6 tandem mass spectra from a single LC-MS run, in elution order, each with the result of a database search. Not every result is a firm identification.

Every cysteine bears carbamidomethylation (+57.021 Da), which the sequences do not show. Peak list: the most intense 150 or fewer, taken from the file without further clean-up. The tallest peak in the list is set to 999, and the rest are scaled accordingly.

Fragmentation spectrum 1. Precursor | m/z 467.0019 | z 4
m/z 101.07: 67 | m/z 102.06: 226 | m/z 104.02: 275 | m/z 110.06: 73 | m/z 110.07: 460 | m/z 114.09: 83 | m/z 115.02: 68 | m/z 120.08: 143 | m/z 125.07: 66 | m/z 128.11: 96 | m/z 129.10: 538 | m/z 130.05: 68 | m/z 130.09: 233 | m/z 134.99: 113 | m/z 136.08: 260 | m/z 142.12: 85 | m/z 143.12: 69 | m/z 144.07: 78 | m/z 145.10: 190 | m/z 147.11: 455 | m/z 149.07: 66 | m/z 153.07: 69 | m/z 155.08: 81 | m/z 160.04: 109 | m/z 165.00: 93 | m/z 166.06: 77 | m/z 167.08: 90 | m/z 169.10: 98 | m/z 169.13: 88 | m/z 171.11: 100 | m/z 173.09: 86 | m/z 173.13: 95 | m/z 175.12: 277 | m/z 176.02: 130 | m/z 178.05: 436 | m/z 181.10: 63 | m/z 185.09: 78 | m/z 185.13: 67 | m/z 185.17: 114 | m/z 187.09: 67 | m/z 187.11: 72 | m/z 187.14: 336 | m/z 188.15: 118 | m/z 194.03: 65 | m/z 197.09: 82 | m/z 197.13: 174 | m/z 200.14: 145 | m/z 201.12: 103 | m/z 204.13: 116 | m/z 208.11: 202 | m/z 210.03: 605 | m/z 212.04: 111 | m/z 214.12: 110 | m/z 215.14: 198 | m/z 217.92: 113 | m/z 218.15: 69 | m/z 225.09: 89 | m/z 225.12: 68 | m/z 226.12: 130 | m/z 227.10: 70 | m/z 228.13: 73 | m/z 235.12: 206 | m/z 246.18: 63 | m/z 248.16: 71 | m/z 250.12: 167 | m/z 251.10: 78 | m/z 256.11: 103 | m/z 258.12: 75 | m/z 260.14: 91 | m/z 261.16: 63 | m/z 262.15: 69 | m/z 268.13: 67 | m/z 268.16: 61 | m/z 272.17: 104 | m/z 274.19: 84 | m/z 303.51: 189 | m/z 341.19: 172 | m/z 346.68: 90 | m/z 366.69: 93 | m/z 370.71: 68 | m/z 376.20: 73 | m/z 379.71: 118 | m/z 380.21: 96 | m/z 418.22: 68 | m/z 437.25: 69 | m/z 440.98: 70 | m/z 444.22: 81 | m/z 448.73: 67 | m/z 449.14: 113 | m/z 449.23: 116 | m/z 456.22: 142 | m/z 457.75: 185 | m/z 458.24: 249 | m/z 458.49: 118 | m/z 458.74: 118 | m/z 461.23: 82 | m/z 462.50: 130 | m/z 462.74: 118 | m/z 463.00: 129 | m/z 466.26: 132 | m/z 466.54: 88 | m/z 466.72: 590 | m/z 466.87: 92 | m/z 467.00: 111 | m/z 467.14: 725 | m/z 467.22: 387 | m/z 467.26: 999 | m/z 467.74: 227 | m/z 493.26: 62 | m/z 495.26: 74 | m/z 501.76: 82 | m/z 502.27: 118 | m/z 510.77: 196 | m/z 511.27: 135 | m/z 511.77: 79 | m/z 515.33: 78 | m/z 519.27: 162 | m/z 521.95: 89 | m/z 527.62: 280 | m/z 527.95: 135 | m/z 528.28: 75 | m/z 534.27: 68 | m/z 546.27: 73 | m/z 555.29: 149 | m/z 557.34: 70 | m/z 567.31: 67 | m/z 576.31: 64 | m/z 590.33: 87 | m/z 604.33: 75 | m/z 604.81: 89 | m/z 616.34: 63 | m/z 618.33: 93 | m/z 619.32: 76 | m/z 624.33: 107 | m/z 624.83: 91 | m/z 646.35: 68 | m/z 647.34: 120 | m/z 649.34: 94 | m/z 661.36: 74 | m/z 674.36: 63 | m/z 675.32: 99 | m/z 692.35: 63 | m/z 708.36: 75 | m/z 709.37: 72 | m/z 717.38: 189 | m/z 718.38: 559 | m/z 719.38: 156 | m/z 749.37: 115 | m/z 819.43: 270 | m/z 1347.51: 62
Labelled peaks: 147.11 is y1 +K, 204.13 is y2 +G, 341.19 is y3 +H, 456.22 is y4 +D, 555.29 is y5 +V, 692.35 is y6 +H, 346.68 is y6^2, 749.37 is y7 +G, 510.77 is y10^2 +GTI, 567.31 is y11^2 +I, 624.33 is y12^2 +N, 495.26 is y14^3 +HV, 527.62 is y15^3 +P, 519.27 is b4, 260.14 is b4^2, 618.33 is b5 +V, 366.69 is b6^2 +N, 502.27 is b9^2 +IGT, 129.10 is y1-H2O, 130.09 is y1-NH3, 187.11 is y2-NH3, 675.32 is y6-NH3, 501.76 is y10-H2O^2, 268.13 is b2-NH3, 493.26 is b9-H2O^2, 647.34 is b12-NH3^2, 462.50 is prec-H2O^4, 462.74 is prec-NH3^4, 467.00 is prec^4, 110.07 is H immonium, 463.00 is prec-NH3^4 iso1, 511.27 is y10^2 iso1, 511.77 is y10^2 iso2, 527.95 is y15^3 iso1, 624.83 is y12^2 iso1
Best match: [Acetyl]-NKPHVNIGTIGHVDHGK, 75%; or something else, 25%

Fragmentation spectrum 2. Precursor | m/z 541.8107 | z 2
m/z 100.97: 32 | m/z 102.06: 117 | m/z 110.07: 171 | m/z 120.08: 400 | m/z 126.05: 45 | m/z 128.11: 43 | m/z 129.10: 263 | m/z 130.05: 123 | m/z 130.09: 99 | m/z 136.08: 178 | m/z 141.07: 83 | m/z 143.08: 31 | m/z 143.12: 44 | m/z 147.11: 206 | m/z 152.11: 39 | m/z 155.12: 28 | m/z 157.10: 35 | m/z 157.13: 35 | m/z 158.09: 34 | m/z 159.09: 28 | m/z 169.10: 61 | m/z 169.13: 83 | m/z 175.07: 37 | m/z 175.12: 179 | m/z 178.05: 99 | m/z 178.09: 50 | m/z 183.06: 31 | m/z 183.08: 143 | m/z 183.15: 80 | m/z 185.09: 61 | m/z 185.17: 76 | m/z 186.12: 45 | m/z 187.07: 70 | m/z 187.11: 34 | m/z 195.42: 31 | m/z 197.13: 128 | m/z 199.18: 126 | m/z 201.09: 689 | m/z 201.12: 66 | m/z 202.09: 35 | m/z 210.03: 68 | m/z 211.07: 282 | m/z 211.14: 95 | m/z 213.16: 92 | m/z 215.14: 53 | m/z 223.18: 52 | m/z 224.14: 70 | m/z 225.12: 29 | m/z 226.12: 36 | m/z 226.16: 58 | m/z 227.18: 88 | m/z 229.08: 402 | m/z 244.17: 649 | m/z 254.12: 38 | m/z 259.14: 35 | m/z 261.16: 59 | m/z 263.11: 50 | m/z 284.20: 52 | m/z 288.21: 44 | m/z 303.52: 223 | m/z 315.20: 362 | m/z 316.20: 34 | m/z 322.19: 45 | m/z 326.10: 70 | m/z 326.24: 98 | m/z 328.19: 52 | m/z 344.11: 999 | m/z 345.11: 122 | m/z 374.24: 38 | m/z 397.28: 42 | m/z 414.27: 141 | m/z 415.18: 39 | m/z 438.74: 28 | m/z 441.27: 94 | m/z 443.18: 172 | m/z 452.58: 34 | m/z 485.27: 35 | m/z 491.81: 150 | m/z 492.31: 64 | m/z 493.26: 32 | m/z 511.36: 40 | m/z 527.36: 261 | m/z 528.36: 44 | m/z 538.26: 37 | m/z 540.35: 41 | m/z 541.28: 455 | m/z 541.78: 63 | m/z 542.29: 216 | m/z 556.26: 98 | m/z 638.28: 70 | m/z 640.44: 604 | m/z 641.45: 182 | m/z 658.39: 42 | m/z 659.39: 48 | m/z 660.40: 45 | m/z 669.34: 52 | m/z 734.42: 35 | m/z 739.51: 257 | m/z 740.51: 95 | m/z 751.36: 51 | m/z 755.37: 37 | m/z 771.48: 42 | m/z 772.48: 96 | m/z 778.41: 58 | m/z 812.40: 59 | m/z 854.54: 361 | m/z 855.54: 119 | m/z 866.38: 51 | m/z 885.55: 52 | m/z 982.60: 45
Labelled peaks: 147.11 is y1 +K, 244.17 is y2 +P, 315.20 is y3 +A, 414.27 is y4 +V, 527.36 is y5 +L, 640.44 is y6 +L, 739.51 is y7 +V, 854.54 is y8 +D, 229.08 is b2 +[Acetyl]-DA, 344.11 is b3 +D, 443.18 is b4 +V, 556.26 is b5 +L, 129.10 is y1-H2O, 130.09 is y1-NH3, 226.16 is y2-H2O, 211.07 is b2-H2O, 326.10 is b3-H2O, 538.26 is b5-H2O, 130.05 is a1, 201.09 is a2, 415.18 is a4, 169.10 is internal AP, 185.17 is internal VL-CO, 187.07 is internal AD, 199.18 is internal LL-CO, 213.16 is internal VL, 227.18 is internal LL, 284.20 is internal LVA, 326.24 is internal VLL, 328.19 is internal DVL, 441.27 is internal DVLL, 202.09 is a2 iso1, 316.20 is y3 iso1, 345.11 is b3 iso1, 528.36 is y5 iso1, 740.51 is y7 iso1, 855.54 is y8 iso1
Best match: [Acetyl]-DADVLLVAPK, 55%; or something else, 45%

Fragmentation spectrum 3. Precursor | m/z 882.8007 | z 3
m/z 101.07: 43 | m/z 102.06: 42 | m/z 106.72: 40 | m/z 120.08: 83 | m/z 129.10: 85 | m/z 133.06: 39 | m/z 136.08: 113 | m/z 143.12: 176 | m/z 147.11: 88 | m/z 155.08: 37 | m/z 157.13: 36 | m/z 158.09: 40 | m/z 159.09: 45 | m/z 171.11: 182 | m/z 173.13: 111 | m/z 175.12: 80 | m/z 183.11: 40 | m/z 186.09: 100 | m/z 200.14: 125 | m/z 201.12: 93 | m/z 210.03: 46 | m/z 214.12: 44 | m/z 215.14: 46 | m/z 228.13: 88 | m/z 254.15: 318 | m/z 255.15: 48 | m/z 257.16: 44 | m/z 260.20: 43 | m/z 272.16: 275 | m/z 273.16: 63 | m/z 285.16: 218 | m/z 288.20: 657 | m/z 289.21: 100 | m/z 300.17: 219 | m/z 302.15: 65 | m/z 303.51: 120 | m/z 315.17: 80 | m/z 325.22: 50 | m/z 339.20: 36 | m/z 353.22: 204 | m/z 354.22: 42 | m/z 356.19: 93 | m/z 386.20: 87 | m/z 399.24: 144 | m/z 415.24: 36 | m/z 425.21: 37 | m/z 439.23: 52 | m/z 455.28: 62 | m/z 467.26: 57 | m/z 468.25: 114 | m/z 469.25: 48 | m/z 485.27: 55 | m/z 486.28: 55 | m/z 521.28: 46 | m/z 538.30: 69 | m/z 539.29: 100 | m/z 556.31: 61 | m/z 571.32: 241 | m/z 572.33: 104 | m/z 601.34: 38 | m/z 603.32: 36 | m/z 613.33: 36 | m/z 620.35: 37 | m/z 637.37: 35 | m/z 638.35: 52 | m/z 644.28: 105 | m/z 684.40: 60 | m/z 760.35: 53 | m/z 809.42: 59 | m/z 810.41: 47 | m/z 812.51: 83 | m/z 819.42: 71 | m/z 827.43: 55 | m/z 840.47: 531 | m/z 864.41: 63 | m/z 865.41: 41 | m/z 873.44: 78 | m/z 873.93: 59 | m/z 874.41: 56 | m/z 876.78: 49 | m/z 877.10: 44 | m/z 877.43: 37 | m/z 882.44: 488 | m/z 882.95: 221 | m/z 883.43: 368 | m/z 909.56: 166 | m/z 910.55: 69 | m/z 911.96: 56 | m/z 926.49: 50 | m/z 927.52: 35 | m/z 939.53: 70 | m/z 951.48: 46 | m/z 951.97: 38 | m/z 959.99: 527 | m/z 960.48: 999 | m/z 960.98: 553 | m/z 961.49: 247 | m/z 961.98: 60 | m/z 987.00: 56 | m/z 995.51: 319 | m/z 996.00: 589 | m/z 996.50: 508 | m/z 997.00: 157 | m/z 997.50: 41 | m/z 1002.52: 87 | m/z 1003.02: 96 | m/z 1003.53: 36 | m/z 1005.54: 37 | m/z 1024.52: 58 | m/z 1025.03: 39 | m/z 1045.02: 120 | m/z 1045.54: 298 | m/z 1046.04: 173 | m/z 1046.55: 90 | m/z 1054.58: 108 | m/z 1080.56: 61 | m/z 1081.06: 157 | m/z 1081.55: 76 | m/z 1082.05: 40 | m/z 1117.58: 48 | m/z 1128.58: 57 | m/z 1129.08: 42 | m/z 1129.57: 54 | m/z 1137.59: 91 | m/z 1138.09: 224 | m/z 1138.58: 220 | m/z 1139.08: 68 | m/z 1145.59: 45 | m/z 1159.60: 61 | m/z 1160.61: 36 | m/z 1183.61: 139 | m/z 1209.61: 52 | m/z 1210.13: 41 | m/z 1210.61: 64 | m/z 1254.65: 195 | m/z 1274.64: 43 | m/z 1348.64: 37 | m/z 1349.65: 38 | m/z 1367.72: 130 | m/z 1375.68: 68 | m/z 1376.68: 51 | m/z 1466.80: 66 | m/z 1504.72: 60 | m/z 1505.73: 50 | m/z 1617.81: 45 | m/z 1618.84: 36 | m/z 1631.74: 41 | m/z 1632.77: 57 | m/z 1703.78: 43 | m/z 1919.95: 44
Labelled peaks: 175.12 is y1 +R, 288.20 is y2 +L, 571.32 is y5 +PAD, 684.40 is y6 +L, 812.51 is y7 +K, 927.52 is y8 +D, 1159.60 is y10 +MT, 1274.64 is y11 +D, 1375.68 is y12 +T, 1504.72 is y13 +E, 1617.81 is y14 +I, 809.42 is y14^2, 959.99 is y17^2 +PGF, 995.51 is y18^2 +A, 1045.02 is y19^2 +V, 1080.56 is y20^2 +A, 1137.59 is y21^2 +N, 171.11 is b2 +GI, 272.16 is b3 +T, 485.27 is b5 +VN, 556.31 is b6 +A, 158.09 is y1-NH3, 386.20 is y3-NH3, 951.48 is y17-NH3^2, 987.00 is y18-NH3^2, 1128.58 is y21-H2O^2, 254.15 is b3-H2O, 353.22 is b4-H2O, 467.26 is b5-H2O, 468.25 is b5-NH3, 538.30 is b6-H2O, 539.29 is b6-NH3, 637.37 is b7-H2O, 638.35 is b7-NH3, 143.12 is a2, 285.16 is internal VNA, 302.15 is internal PGF, 315.17 is internal TVN, 339.20 is internal AVAP, 356.19 is internal NAVA, 415.24 is internal PGFI, 102.06 is E immonium, 120.08 is F immonium, 255.15 is b3-H2O iso1, 273.16 is b3 iso1, 289.21 is y2 iso1, 354.22 is b4-H2O iso1, 469.25 is b5-NH3 iso1, 572.33 is y5 iso1, 960.48 is y17^2 iso1, 960.98 is y17^2 iso2, 961.49 is y17^2 iso3, 996.00 is y18^2 iso1, 996.50 is y18^2 iso2, 997.00 is y18^2 iso3, 1081.06 is y20^2 iso1, 1081.55 is y20^2 iso2, 1082.05 is y20^2 iso3, 1129.08 is y21-H2O^2 iso1, 1160.61 is y10 iso1, 1376.68 is y12 iso1, 1505.73 is y13 iso1
Best match: GITVNAVAPGFIETDMTDKLPADLR selected as M+2, 99%
PTMs: none

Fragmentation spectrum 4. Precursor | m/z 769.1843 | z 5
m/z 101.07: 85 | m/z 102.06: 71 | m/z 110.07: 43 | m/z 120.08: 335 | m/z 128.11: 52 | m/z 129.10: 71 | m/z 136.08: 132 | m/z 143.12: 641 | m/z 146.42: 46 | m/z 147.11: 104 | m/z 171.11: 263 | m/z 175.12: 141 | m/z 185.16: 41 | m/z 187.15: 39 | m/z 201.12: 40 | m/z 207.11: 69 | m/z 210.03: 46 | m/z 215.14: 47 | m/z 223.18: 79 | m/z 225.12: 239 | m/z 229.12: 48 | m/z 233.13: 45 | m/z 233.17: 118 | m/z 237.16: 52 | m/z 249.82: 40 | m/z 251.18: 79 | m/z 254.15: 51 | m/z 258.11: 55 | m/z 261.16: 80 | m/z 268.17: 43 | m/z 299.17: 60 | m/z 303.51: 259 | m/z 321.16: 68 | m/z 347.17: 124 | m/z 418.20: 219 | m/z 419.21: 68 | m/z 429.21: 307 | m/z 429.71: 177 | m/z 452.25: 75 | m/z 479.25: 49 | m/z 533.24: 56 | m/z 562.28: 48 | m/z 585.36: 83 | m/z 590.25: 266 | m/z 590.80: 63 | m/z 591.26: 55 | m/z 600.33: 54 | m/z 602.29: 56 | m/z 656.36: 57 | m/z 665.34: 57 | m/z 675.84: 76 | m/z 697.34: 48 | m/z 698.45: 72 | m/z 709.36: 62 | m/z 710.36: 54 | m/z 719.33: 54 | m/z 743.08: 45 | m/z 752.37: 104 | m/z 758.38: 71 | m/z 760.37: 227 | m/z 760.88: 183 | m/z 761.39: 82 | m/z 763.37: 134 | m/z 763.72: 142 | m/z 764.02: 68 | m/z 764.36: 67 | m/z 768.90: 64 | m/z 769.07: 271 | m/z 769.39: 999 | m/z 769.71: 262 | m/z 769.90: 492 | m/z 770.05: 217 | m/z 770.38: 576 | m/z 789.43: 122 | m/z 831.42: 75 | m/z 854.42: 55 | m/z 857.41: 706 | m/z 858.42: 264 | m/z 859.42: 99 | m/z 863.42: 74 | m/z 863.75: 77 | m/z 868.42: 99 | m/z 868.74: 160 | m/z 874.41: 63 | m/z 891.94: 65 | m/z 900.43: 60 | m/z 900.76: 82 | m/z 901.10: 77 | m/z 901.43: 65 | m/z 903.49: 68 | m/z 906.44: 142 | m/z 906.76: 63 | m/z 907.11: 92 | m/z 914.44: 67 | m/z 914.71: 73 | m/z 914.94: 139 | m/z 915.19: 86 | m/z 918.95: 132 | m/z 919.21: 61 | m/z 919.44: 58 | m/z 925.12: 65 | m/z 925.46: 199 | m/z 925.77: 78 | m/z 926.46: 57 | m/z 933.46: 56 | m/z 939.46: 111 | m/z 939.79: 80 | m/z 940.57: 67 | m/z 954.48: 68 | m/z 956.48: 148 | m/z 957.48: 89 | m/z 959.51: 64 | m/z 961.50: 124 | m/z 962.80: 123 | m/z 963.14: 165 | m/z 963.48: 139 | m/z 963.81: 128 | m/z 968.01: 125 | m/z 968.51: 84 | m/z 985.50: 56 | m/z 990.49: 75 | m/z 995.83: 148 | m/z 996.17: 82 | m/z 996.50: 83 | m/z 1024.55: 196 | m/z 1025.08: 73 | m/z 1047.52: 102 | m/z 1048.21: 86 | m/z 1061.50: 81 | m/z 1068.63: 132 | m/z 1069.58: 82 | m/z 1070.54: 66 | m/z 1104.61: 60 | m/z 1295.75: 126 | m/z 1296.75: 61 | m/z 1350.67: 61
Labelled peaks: no ion series assigned
Best match: unassigned

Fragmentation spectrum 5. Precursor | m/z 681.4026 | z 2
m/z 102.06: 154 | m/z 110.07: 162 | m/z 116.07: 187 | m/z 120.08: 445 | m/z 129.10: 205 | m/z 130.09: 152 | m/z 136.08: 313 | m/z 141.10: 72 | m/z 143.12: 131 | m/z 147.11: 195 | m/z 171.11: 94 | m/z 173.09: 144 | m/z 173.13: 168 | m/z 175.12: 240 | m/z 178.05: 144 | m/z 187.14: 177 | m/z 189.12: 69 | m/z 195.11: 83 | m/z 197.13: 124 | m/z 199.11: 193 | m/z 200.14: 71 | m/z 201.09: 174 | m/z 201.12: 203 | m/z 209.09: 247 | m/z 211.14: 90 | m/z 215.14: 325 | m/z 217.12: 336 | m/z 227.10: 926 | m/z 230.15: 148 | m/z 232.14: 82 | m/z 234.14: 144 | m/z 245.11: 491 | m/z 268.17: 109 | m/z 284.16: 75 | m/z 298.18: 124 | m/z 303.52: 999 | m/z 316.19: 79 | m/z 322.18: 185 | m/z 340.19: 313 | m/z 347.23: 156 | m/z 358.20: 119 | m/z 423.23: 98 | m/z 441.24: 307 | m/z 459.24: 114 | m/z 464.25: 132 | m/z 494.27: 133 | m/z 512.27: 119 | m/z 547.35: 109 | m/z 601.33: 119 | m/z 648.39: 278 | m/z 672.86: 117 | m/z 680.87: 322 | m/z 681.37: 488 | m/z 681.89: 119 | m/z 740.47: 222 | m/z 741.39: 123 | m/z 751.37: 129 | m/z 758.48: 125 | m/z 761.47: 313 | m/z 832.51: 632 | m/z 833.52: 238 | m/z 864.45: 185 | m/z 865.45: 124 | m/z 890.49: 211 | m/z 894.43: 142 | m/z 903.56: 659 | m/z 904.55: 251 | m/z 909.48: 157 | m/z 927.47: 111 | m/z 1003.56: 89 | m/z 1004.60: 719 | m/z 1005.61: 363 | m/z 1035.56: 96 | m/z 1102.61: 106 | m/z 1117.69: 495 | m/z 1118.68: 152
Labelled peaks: 147.11 is y1 +K, 234.14 is y2 +S, 347.23 is y3 +L, 547.35 is y5 +TV, 648.39 is y6 +T, 761.47 is y7 +I, 832.51 is y8 +A, 903.56 is y9 +A, 1004.60 is y10 +T, 1117.69 is y11 +L, 245.11 is b2 +[Acetyl]-TT, 358.20 is b3 +L, 459.24 is b4 +T, 601.33 is b6 +AA, 129.10 is y1-H2O, 130.09 is y1-NH3, 316.19 is y6-NH3^2, 227.10 is b2-H2O, 340.19 is b3-H2O, 441.24 is b4-H2O, 512.27 is b5-H2O, 116.07 is a1, 217.12 is a2, 173.09 is internal TA, 173.13 is internal TV-CO, 187.14 is internal TL-CO, 197.13 is internal TL-H2O, 201.12 is internal TV, 215.14 is internal TL, 833.52 is y8 iso1
Best match: [Acetyl]-TTLTAAITTVLSK, 80%; or something else, 20%

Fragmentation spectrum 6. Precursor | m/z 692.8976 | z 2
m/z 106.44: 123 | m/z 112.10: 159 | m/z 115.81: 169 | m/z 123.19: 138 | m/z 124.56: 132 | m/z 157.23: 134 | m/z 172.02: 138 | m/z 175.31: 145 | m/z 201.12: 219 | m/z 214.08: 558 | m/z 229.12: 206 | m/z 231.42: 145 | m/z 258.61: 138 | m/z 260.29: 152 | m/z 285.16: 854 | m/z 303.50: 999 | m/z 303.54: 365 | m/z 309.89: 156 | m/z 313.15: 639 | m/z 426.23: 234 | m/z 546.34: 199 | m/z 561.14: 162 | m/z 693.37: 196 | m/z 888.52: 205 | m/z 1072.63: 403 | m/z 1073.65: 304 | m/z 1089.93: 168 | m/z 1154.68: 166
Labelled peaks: 888.52 is y8, 1072.63 is y10 +LA, 214.08 is b2 +[Acetyl]-NG, 313.15 is b3 +V, 426.23 is b4 +L, 1154.68 is y11-NH3, 285.16 is a3, 201.12 is internal DI-CO, 229.12 is internal DI
Best match: [Acetyl]-NGVLAGFPLVDIK, 40%; or something else, 60%

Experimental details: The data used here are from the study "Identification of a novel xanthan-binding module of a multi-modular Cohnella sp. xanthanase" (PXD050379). organism=Cohnella sp. Digestion was done with trypsin. The instrument in this experiment was Q Exactive HF; ions were fragmented by HCD.